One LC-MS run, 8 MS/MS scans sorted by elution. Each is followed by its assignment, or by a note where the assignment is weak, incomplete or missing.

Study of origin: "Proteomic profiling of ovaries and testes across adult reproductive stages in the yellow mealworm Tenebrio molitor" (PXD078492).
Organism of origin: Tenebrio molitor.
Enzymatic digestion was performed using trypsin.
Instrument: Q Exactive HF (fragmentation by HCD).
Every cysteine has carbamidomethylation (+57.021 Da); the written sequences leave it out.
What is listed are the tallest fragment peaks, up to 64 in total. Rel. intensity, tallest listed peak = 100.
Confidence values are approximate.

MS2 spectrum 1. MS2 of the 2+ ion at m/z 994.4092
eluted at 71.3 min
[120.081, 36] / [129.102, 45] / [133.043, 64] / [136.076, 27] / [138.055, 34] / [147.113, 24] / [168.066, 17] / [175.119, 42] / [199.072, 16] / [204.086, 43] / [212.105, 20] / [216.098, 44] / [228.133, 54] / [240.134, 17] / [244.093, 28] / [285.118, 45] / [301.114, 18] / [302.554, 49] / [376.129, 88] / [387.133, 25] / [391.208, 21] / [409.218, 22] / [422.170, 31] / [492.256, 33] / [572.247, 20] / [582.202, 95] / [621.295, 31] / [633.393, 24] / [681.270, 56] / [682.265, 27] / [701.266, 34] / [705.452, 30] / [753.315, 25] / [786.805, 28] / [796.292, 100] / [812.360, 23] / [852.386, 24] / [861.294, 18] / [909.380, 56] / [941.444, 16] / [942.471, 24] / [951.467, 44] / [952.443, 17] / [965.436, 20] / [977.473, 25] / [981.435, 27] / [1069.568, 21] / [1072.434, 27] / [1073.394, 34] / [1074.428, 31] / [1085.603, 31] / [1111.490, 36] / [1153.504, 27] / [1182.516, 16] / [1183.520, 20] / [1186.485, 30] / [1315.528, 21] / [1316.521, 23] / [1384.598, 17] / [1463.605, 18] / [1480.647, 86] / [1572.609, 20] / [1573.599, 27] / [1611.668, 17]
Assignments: 129.10: y1-H2O, 133.04: immonium C(cam), 136.08: immonium Y, 147.11: y1, 228.13: b2, 301.11: internal-NEG, 387.13: internal-PCE, 422.17: y3, 582.20: y4, 681.27: y5, 786.81: y12(2+), 796.29: y6, 909.38: y7, 1072.43: y8, 1186.49: y9, 1315.53: y10, 1316.52: y10 13C, 1572.61: y12, 1573.60: y12 13C
Match: INEGPCENYIDVCCDK with an M+2 precursor
Estimated probability: 99%
Other possibilities: none in contention

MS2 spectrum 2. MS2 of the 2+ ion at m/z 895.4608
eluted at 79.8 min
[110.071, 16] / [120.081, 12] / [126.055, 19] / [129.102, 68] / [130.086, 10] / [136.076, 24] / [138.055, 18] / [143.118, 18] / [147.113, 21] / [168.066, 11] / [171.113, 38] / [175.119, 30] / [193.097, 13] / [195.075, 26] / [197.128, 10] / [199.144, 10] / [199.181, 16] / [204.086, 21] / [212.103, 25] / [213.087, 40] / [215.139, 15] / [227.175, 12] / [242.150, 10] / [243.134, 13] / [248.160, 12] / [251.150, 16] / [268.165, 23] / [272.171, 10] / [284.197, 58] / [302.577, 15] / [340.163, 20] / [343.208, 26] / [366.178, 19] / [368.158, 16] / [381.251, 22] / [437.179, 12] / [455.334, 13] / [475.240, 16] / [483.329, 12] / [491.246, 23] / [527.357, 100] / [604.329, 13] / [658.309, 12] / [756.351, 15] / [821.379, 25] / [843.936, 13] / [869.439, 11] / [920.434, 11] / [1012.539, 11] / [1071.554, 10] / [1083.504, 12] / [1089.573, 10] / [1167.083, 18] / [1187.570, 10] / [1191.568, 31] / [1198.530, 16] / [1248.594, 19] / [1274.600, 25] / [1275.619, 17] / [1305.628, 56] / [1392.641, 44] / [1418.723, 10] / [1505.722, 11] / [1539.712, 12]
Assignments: 136.08: immonium Y, 143.12: a2, 171.11: b2, 175.12: y1, 212.10: internal-GGP, 272.17: y2, 284.20: b3, 343.21: y3, 658.31: y6, 821.38: y7, 920.43: y8, 1191.57: y11, 1248.59: y12, 1305.63: y13, 1392.64: y14, 1505.72: y15
Match: AVIISGGPSSVYAEDAPR with an M+1 precursor
Estimated probability: 99%
Other possibilities: none in contention

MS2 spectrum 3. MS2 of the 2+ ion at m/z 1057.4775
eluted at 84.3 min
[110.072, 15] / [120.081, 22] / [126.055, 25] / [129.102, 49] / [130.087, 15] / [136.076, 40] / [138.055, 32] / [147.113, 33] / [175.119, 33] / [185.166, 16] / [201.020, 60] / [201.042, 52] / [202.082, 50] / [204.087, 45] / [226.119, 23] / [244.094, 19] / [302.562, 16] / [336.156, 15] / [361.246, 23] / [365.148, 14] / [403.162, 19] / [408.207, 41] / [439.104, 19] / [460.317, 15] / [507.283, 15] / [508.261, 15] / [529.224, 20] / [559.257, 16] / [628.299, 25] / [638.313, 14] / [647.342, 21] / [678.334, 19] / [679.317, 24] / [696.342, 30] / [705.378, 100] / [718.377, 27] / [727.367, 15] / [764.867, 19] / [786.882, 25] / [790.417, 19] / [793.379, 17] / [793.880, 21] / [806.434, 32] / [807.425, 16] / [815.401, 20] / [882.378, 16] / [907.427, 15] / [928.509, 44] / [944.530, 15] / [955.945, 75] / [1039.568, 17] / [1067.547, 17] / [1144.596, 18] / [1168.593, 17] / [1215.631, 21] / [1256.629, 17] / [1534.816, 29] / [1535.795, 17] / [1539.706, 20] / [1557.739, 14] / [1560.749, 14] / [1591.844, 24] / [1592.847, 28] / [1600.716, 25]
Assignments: 120.08: immonium F, 129.10: y1-H2O, 130.09: y1-NH3, 136.08: immonium Y, 147.11: y1, 202.08: b2, 365.15: b3, 408.21: y4, 507.28: y5, 705.38: y7, 806.43: y8, 955.95: y17(2+), 1067.55: y10, 1168.59: y11
Match: SNYTFDESTNFTPTVSSSK with an M+2 precursor
Estimated probability: 99%
Other possibilities: none in contention

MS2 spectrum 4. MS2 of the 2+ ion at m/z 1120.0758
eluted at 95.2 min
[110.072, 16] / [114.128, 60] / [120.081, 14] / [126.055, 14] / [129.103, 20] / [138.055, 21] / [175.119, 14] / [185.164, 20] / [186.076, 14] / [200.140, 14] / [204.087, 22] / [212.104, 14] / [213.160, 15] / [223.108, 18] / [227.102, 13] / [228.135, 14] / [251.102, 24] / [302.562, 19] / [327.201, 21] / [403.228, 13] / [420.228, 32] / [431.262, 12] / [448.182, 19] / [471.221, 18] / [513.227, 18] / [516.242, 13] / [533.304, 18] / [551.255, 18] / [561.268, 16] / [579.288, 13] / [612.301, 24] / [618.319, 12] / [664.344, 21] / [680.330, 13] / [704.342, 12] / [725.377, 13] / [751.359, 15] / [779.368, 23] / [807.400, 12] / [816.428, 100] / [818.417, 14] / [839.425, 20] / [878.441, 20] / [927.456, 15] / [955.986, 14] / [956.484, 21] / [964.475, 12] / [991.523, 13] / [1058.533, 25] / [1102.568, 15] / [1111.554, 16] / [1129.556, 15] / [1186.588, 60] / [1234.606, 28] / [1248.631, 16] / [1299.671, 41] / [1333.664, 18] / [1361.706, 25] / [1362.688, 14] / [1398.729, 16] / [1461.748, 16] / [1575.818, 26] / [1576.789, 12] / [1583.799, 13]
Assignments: 129.10: y1-H2O, 185.16: a2, 213.16: b2, 327.20: b3, 420.23: y3, 513.23: internal-PETGQ, 533.30: y4, 612.30: internal-PETGQV, 816.43: y7, 839.43: b8, 927.46: y8-NH3, 955.99: y18(2+), 956.48: y18(2+) 13C, 1058.53: y9, 1111.55: y10-H2O, 1129.56: y10, 1186.59: y11, 1299.67: y12, 1398.73: y13, 1575.82: b16, 1583.80: y15
Match: IVNPETGQVLGANQPGEICLK with an M+2 precursor
Estimated probability: 60%
Other possibilities: IVN[Deamidated]PETGQVLGANQPGEICLK with an M+1 precursor 20%; IVNPETGQ[Deamidated]VLGANQPGEICLK with an M+1 precursor 5%
A deamidated peptide is hard to tell from a heavier isotope of the unmodified one.

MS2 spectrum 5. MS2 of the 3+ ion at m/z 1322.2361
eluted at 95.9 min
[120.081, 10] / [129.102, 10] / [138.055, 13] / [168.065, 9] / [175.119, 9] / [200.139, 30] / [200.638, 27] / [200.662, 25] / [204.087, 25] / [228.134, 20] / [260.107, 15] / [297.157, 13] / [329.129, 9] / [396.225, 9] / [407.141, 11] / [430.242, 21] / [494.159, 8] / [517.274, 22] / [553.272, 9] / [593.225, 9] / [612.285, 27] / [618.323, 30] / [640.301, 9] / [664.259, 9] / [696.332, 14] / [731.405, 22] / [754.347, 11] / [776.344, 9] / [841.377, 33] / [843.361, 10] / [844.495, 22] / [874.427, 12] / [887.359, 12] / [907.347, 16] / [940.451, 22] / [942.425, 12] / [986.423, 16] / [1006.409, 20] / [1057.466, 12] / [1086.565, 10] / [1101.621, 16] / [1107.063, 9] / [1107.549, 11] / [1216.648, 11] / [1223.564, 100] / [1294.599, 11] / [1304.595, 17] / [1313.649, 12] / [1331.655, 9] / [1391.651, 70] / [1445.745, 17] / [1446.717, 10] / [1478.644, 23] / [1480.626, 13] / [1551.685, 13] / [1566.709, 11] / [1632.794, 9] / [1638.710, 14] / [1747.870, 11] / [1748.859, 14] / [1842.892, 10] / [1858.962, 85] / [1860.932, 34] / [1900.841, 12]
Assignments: 120.08: immonium F, 175.12: y1, 228.13: internal-VAG, 260.11: b2, 329.13: internal-CPA, 407.14: b3, 553.27: y5, 593.23: b4, 612.29: y12(2+), 640.30: y6, 664.26: b5, 696.33: y14(2+), 754.35: y7, 776.34: y15(2+), 841.38: y8, 907.35: b7, 940.45: y9, 1006.41: b8, 1223.56: y12, 1294.60: y13, 1391.65: y14, 1478.64: y28(2+), 1551.69: y15, 1638.71: y16
Match: VCM[Oxidation]WADQVPECKNEEVAGGFSCPAPGEVSNSGSFSR with an M+3 precursor
Estimated probability: 90%
Other possibilities: none in contention

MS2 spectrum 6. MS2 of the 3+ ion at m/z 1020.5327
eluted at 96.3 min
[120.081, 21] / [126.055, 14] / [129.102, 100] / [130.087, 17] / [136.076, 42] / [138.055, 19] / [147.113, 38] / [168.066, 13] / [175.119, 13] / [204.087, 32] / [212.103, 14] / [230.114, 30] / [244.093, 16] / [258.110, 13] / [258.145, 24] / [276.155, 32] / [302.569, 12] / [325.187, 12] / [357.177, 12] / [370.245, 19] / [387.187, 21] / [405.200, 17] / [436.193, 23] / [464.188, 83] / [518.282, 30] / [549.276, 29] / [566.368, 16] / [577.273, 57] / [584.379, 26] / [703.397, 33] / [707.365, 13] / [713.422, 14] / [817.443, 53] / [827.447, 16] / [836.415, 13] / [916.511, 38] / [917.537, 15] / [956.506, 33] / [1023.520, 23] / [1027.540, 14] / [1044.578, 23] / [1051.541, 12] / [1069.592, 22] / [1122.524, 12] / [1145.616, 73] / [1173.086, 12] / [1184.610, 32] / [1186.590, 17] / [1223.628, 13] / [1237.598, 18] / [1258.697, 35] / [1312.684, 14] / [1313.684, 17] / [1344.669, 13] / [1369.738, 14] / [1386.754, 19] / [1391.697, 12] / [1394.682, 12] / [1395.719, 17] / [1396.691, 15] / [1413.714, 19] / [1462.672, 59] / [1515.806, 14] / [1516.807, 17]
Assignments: 129.10: y1-H2O, 130.09: y1-NH3, 147.11: y1, 212.10: internal-QT-H2O, 230.11: internal-QT, 244.09: internal-EN, 258.11: internal-EQ, 258.15: y2-H2O, 276.16: y2, 357.18: internal-IEN, 370.25: b3, 387.19: y3-H2O, 405.20: y3, 518.28: y4, 566.37: b5-H2O, 584.38: b5, 703.40: y6, 707.37: b12(2+), 713.42: b6, 817.44: y7, 827.45: b7, 836.42: b14(2+), 916.51: y8, 956.51: b8, 1027.54: y9-NH3, 1044.58: y9, 1051.54: y18(2+), 1069.59: b9, 1145.62: y10, 1173.09: y20(2+), 1184.61: b10, 1237.60: y21(2+), 1258.70: y11, 1312.68: b11, 1313.68: b11 13C, 1344.67: y23(2+), 1369.74: y12-NH3, 1386.75: y12, 1391.70: b24(2+), 1395.72: b12-H2O, 1396.69: b12-NH3, 1413.71: b12, 1515.81: y13, 1516.81: y13 13C
Match: KIQTIENELDQTQ[Deamidated]EQLTQVNGKLEEK with an M+2 precursor
Estimated probability: 85%
Other possibilities: none in contention

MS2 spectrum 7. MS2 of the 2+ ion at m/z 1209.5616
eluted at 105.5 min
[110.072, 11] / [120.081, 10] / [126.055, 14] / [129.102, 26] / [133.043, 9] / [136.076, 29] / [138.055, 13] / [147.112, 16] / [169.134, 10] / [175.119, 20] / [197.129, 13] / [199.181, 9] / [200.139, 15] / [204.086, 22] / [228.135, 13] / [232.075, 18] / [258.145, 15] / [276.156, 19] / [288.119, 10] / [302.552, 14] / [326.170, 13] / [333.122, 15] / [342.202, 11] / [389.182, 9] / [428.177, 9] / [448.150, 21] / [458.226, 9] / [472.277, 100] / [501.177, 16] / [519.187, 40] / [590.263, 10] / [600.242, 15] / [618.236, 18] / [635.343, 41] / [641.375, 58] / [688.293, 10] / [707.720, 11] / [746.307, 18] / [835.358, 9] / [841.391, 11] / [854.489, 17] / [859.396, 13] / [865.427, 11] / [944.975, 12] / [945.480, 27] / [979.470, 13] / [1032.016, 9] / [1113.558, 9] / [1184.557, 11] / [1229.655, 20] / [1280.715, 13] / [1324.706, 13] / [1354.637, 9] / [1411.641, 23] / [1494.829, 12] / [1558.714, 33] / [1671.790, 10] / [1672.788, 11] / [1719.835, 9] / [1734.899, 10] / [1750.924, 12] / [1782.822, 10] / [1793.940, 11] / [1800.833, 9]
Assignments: 120.08: immonium F, 129.10: y1-H2O, 133.04: a1, 136.08: immonium Y, 147.11: y1, 169.13: internal-PV-CO, 197.13: internal-PV, 200.14: internal-VQ-CO, 228.14: internal-VQ, 232.08: b2, 258.15: y2-H2O, 276.16: y2, 288.12: internal-ATD, 326.17: internal-PVE, 333.12: b3, 448.15: b4, 472.28: y4, 501.18: b5-H2O, 519.19: b5, 600.24: b6-H2O, 635.34: y5, 746.31: b7, 841.39: b8-H2O, 859.40: b8, 865.43: y7, 979.47: y8, 1354.64: y12, 1411.64: y13, 1558.71: y14, 1671.79: y15, 1672.79: y15 13C, 1782.82: y16-NH3
Match: CATDAVQIFGGNGFNTEYPVEK with an M+1 precursor
Estimated probability: 99%
Other possibilities: none in contention

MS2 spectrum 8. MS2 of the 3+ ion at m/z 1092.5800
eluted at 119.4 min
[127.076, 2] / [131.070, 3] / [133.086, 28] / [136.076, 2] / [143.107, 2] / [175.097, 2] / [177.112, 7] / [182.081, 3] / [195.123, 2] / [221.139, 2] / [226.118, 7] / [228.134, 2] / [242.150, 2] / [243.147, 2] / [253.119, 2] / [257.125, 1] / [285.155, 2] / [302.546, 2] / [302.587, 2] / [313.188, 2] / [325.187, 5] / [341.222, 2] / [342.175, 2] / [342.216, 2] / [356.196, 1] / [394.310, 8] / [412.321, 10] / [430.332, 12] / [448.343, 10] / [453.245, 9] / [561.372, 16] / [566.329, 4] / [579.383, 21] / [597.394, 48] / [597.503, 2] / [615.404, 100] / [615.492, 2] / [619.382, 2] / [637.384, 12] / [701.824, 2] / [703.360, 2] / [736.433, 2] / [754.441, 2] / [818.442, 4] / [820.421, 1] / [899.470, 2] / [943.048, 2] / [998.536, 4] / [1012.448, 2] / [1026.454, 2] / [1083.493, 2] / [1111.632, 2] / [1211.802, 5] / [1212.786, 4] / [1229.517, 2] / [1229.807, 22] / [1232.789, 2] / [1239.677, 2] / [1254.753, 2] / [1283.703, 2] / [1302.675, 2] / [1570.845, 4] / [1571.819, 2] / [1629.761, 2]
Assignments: 136.08: immonium Y, 182.08: y1, 253.12: y2, 703.36: b6, 818.44: y7, 899.47: b8, 998.54: b9, 1111.63: b10, 1239.68: b11
Match: GYPTRQPVVLQGTTGGYLNNLQVPQVQLAY with an M+1 precursor
Estimated probability: 85%
Other possibilities: none in contention